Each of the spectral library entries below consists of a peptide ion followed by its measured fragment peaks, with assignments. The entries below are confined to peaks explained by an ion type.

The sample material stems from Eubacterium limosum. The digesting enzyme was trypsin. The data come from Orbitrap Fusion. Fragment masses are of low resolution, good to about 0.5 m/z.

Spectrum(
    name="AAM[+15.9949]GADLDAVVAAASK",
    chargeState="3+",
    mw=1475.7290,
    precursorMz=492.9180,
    ions=[(234.18,82,"y2"),(273.83,267,"y6^2"),(305.14,129,"y3"),(358.85,119,"y8^2"),(376.22,267,"y4"),(418.05,138,"b5"),(447.28,470,"y5"),(448.19,110,"y5 M+1"),(457.38,383,"b10-H2O^2"),(466.15,775,"b10^2"),(515.85,714,"b11^2"),(530.53,115,"y11^2"),(546.26,999,"y6"),(547.28,317,"y6 M+1"),(551.19,405,"b12^2"),(586.87,334,"b13^2"),(645.30,145,"y7"),(665.98,183,"b15^2"),(761.21,91,"b8"),(832.25,322,"b9"),(833.20,218,"b9 M+1"),(931.40,153,"b10")]
)
Reliability: 99%

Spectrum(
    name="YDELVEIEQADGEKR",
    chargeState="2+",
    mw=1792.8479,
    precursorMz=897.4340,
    ions=[(279.24,49,"b2"),(303.33,190,"y2"),(408.24,134,"b3"),(489.33,477,"y4"),(490.25,80,"y4 M+1"),(493.34,61,"a4"),(521.28,177,"b4"),(586.38,63,"y5-H2O"),(592.35,88,"a5"),(604.33,177,"y5"),(620.34,106,"b5"),(637.60,130,"y11^2"),(675.41,223,"y6"),(676.48,58,"y6 M+1"),(693.92,80,"y12^2"),(749.44,327,"b6"),(758.59,649,"y13^2"),(785.50,53,"y7-H2O"),(786.46,83,"y7-NH3"),(803.53,362,"y7"),(804.46,52,"y7 M+1"),(816.29,80,"y14^2"),(862.49,150,"b7"),(863.49,54,"b7 M+1"),(888.68,288,"p-H2O^2"),(914.49,138,"y8-H2O"),(932.50,711,"y8"),(933.49,187,"y8 M+1"),(991.56,88,"b8"),(1028.64,50,"y9-NH3"),(1045.61,573,"y9"),(1046.55,191,"y9 M+1"),(1119.61,53,"b9"),(1156.60,162,"y10-H2O"),(1157.55,100,"y10-H2O M+1"),(1174.62,999,"y10"),(1175.61,423,"y10 M+1"),(1190.66,90,"b10"),(1191.57,50,"b10 M+1"),(1273.72,353,"y11"),(1274.75,220,"y11 M+1"),(1305.66,165,"b11"),(1306.59,72,"b11 M+1"),(1386.88,50,"y12"),(1491.75,94,"b13"),(1492.71,56,"b13 M+1")]
)
Reliability: 99%

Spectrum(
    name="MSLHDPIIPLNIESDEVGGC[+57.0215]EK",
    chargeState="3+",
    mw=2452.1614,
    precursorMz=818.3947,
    ions=[(493.22,218,"y4"),(550.34,337,"y5"),(616.45,209,"b11^2"),(649.48,86,"y6"),(650.38,40,"y6 M+1"),(673.19,387,"b12^2"),(737.66,100,"b13^2"),(774.07,999,"y14^2"),(778.46,60,"y7"),(794.53,73,"b7"),(830.69,44,"y15^2"),(838.54,77,"b15^2"),(893.66,107,"y8"),(894.78,67,"y8 M+1"),(903.29,313,"b16^2"),(907.62,626,"b8"),(908.48,195,"b8 M+1"),(952.70,513,"b17^2"),(980.69,408,"y9"),(981.43,287,"b18^2"),(1009.63,65,"b19^2"),(1109.49,250,"y10"),(1110.49,121,"y10 M+1"),(1117.68,56,"b10"),(1154.27,137,"b21^2"),(1222.58,62,"y11"),(1336.67,58,"y12")]
)
Reliability: 99%

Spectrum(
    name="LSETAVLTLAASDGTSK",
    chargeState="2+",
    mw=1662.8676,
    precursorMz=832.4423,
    ions=[(392.39,225,"y4"),(507.35,135,"y5"),(583.38,174,"b6-H2O"),(594.27,546,"y6"),(595.25,96,"y6 M+1"),(665.38,677,"y7"),(714.62,229,"b7"),(736.39,792,"y8"),(823.46,999,"p-H2O^2"),(849.54,227,"y9"),(910.65,373,"b9-H2O"),(911.68,132,"b9-H2O M+1"),(928.63,191,"b9"),(950.46,251,"y10"),(981.65,154,"b10-H2O"),(999.65,254,"b10"),(1000.50,115,"b10 M+1"),(1052.73,127,"b11-H2O"),(1063.61,278,"y11"),(1064.58,164,"y11 M+1"),(1070.73,205,"b11"),(1139.75,155,"b12-H2O"),(1162.61,155,"y12"),(1233.71,131,"y13")]
)
Reliability: 99%

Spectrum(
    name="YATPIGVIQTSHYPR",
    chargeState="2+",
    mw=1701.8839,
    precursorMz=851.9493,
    ions=[(435.24,97,"y3"),(579.26,153,"y10^2"),(659.26,104,"y5"),(684.42,999,"y12^2 or b7-H2O"),(735.18,531,"y13^2"),(815.47,139,"b8"),(842.59,314,"p-H2O^2"),(888.42,150,"y7"),(1001.48,218,"y8"),(1002.39,147,"y8 M+1"),(1157.69,133,"y10"),(1268.50,115,"b12"),(1270.66,132,"y11"),(1367.82,219,"y12"),(1431.65,200,"b13")]
)
Reliability: 98%